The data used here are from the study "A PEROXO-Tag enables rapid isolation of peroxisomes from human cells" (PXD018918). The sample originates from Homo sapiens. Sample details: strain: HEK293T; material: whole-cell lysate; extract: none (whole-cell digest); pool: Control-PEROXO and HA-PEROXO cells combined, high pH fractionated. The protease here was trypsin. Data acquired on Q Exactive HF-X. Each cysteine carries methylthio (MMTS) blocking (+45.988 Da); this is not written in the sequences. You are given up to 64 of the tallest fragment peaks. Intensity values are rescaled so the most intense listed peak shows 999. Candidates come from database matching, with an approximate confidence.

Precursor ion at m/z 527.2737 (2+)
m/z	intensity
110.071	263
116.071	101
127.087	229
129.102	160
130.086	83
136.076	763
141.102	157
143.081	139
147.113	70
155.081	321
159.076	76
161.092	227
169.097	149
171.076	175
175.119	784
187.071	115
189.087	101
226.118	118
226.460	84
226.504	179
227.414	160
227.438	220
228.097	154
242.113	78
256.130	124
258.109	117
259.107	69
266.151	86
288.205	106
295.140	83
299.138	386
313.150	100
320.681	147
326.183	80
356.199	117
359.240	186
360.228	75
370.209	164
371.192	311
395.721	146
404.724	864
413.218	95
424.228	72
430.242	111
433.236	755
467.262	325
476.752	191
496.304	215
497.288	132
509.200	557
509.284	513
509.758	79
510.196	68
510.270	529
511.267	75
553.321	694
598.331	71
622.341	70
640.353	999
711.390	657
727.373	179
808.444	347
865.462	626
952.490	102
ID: TSGPASGHALR (confident)
Modifications: none | Theoretical neutral mass: 1052.5363 Da | Precursor error: -3.3 ppm | Share of listed intensity explained: 60% | Bond coverage: 10 of 10 | Protein match: 5-taurinomethyluridine-[tRNA] synthase subunit GTPB3, mitochondrial (GTPBP3, Q969Y2) | Protein positions: 53-63 | Species: Homo sapiens | Order not fixed by the main ion series: none
Peak annotations: 640.353 [y6]; 404.724 [y8²⁺]; 175.119 [y1]; 433.236 [y9²⁺]; 553.321 [y5]; 711.390 [y7]; 865.462 [y9]; 808.444 [y8]; 155.081 [internal GP]; 110.071 [Imm-H]; 127.087 [internal GP-CO]; 161.092 [a2]; 496.304 [y4]; 476.752 [y10²⁺]; 359.240 [y3]; 171.076 [b2-H2O]; 141.102 [internal PA-CO]; 228.097 [b3-H2O]; 169.097 [internal PA]; 320.681 [y6²⁺]; 395.721 [y8-H2O²⁺]; 256.130 [internal PAS]; 226.118 [internal GPA]; 356.199 [y7²⁺]; 288.205 [y2]; 952.490 [y10]; 189.087 [b2]; 313.150 [internal SGPA]; 242.113 [internal SGP]; 159.076 [internal AS]; 424.228 [y9-H2O²⁺]; 622.341 [y6-H2O]